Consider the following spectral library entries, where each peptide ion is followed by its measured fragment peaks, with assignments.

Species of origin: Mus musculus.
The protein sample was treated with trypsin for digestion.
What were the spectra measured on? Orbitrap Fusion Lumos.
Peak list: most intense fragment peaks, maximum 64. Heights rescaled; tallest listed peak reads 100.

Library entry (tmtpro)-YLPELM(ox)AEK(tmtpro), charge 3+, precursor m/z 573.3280
110.071 | 8
120.080 | 14
136.075 | 14 (immonium Y)
159.091 | 22
175.118 | 8
180.101 | 11
191.084 | 6 (internal-M(ox)A-CO)
202.107 | 23
219.079 | 4 (internal-M(ox)A)
227.102 | 12 (internal-PE)
230.170 | 22
260.139 | 4
305.214 | 25 (intact tag)
306.194 | 4
323.225 | 7
339.711 | 6
340.186 | 5 (internal-LPE)
376.251 | 6
388.288 | 11
428.898 | 4
433.272 | 5
440.283 | 8 (a1)
450.318 | 4
451.320 | 95 (y1)
468.278 | 43 (b1)
530.326 | 21
546.357 | 4
553.367 | 7 (a2)
562.351 | 10 (y2-H2O)
564.404 | 7
580.362 | 39 (y2)
581.362 | 100 (b2)
601.363 | 21
614.383 | 32
631.408 | 6
634.372 | 5 (y3-NH3)
651.399 | 41 (y3)
661.384 | 5
684.400 | 20
702.410 | 18
734.437 | 11 (y4-CH4SO)
798.434 | 6 (y4)
801.464 | 4
806.454 | 4
807.457 | 88 (b4)
835.588 | 9
892.546 | 4 (a5)
898.529 | 4
899.534 | 9
902.525 | 6 (b5-H2O)
920.541 | 15 (b5)
1356.664 | 12
1397.769 | 8
1399.706 | 17
1400.784 | 4
1402.787 | 14
1404.793 | 6
1406.797 | 29
1434.794 | 6
1453.677 | 5
1471.690 | 16
1556.908 | 21
1560.915 | 61
1717.036 | 29
Confidence in the match: high, 99%

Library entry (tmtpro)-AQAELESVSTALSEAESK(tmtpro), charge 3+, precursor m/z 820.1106
110.071 | 7
120.081 | 9
136.075 | 9
159.091 | 3
159.112 | 3 (internal-SV-CO)
171.076 | 3
173.092 | 3 (internal-TA)
175.119 | 4
187.107 | 3 (internal-SV)
197.128 | 2
199.071 | 3 (internal-ES-H2O)
215.139 | 3 (internal-EL-CO)
217.082 | 3 (internal-ES)
227.102 | 3
228.134 | 9
230.170 | 40
232.176 | 6
242.113 | 3
243.134 | 5 (internal-EL)
248.193 | 3
288.177 | 3
293.194 | 2
299.171 | 14
305.214 | 28 (intact tag)
312.155 | 11
323.225 | 9
352.698 | 10
362.236 | 2
376.251 | 5 (b1)
388.288 | 17
389.182 | 6
390.303 | 2
392.246 | 3
418.298 | 4
451.319 | 100 (y1)
504.310 | 9 (b2)
516.314 | 5
522.357 | 38
538.352 | 20 (y2)
566.325 | 4
575.347 | 17 (b3)
591.357 | 9
593.394 | 39
603.378 | 4
667.394 | 14 (y3)
674.415 | 3
690.410 | 4
703.388 | 2
704.389 | 70 (b4)
707.437 | 30
713.394 | 6 (y11^2+)
718.405 | 18
720.382 | 2
738.431 | 13 (y4)
802.509 | 9
803.494 | 9
817.473 | 42 (b5)
849.463 | 3 (y5-H2O)
867.474 | 6 (y5)
946.516 | 31 (b6)
954.503 | 9 (y6)
1015.536 | 52 (b7-H2O)
1033.547 | 18 (b7)
1114.605 | 15 (b8-H2O)
Confidence in the match: high, 99%

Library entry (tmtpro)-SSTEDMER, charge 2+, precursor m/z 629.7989
110.071 | 1
112.087 | 2 (immonium R-NH3)
115.086 | 1
116.070 | 2
148.858 | 1
148.869 | 2
148.878 | 2
148.888 | 1
158.092 | 4 (y1-NH3)
173.149 | 1
175.119 | 28 (y1)
219.080 | 1
226.118 | 2
230.170 | 9
232.177 | 1
233.095 | 2
245.077 | 1
247.074 | 1
261.090 | 2
269.124 | 3
287.135 | 4 (y2-NH3)
304.161 | 2 (y2)
305.214 | 5 (intact tag)
307.157 | 6
323.225 | 1
346.124 | 2 (internal-TED)
364.251 | 1 (a1)
392.246 | 3 (b1)
400.165 | 2
418.175 | 2 (y3-NH3)
433.156 | 2 (internal-STED)
435.202 | 34 (y3)
445.186 | 1
451.320 | 3
479.278 | 2 (b2)
533.202 | 3 (y4-NH3)
538.352 | 1
550.228 | 9 (y4)
562.316 | 2 (b3-H2O)
580.326 | 3 (b3)
667.268 | 1
669.276 | 2
679.271 | 1 (y5)
681.373 | 1 (a4)
709.368 | 3 (b4)
780.318 | 1 (y6)
824.395 | 17 (b5)
867.349 | 3 (y7)
954.383 | 2
955.435 | 2 (b6)
1011.403 | 2
1027.420 | 1
1029.425 | 3
1041.430 | 3
1059.445 | 4
1068.431 | 3
1073.453 | 2
1080.444 | 1
1081.432 | 4
1085.446 | 22
1102.466 | 100
1102.603 | 7
1129.458 | 6
1258.589 | 18 (p)
Confidence in the match: high, 99%

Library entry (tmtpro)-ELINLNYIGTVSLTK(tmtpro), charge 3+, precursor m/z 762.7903
110.071 | 22
120.081 | 21
136.075 | 47 (immonium Y)
159.091 | 8
173.128 | 8 (internal-TV-CO)
175.119 | 6
200.139 | 6 (internal-IN-CO)
201.123 | 7 (internal-TV)
228.134 | 19 (internal-IN)
230.170 | 21
232.177 | 5
250.118 | 5
305.214 | 25 (intact tag)
323.224 | 12
325.150 | 5
329.708 | 14
342.177 | 5 (internal-NLN)
343.702 | 39
346.176 | 5
387.737 | 10
388.287 | 9
390.303 | 5
406.262 | 6 (a1)
411.236 | 7
418.298 | 15
425.234 | 31
434.256 | 18 (b1)
436.255 | 12
451.319 | 100 (y1)
489.335 | 20
490.754 | 7
501.300 | 5
519.346 | 10 (a2)
538.352 | 6
541.277 | 8
547.340 | 58 (b2)
549.338 | 32
552.367 | 55 (y2)
564.404 | 18
598.387 | 8
632.429 | 18 (a3)
648.325 | 6
651.435 | 22
658.402 | 6
660.424 | 58 (b3)
665.451 | 20 (y3)
686.397 | 28
696.443 | 8
696.833 | 5
699.472 | 13
746.516 | 5
752.483 | 51 (y4)
764.519 | 10
774.467 | 95 (b4)
849.458 | 6
851.551 | 5 (y5)
887.550 | 48 (b5)
905.500 | 13
984.567 | 7 (b6-NH3)
1001.591 | 60 (b6)
1009.620 | 10 (y7)
1063.537 | 40
1164.657 | 72 (b7)
1410.669 | 34
Confidence in the match: high, 99%